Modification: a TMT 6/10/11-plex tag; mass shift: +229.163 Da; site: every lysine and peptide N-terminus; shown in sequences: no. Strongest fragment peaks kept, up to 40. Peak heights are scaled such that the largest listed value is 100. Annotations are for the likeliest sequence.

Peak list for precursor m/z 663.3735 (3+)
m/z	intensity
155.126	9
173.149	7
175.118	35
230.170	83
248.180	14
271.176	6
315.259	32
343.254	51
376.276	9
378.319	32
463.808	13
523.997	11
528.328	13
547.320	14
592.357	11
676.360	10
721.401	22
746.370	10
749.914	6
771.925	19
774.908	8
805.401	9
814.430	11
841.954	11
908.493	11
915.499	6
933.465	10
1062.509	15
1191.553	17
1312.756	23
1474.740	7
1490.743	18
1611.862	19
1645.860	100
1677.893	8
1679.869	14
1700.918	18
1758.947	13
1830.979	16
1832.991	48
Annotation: 175.118 is y_1, 547.320 is y_5, 676.360 is y_6, 805.401 is y_7, 933.465 is y_8, 1062.509 is y_9, 1191.553 is y_10, 774.908 is y_11(2+), 1645.860 is y_12, 343.254 is b_1, 463.808 is b_4(2+), 528.328 is b_5(2+), 592.357 is b_6(2+), 1312.756 is b_7, 721.401 is b_8(2+), 771.925 is b_9(2+), 1700.918 is b_11, 271.176 is y_2-NH3, 814.430 is y_12-H2O(2+), 1611.862 is b_10-H2O, 841.954 is b_11-H2O(2+), 315.259 is a_1, 230.170 is intact tag
Candidates: {"LPKEEQEETSAIR": "99%"}
Mass error: -0.2 ppm; Cleavages seen: 11 of 12; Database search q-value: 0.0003; Protein match: SEC24 homolog D, COPII coat complex component (SEC24D, A0A8C0TVC4); Position in protein: 474-486; Species: Canis lupus; Stretches of unproven order: S10-A11

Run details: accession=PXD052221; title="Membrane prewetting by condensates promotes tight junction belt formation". Sample organism: Canis lupus familiaris. Conditions of this sample: strain: MDCK-II. enzyme=trypsin. Spectra were acquired on Orbitrap Fusion Lumos.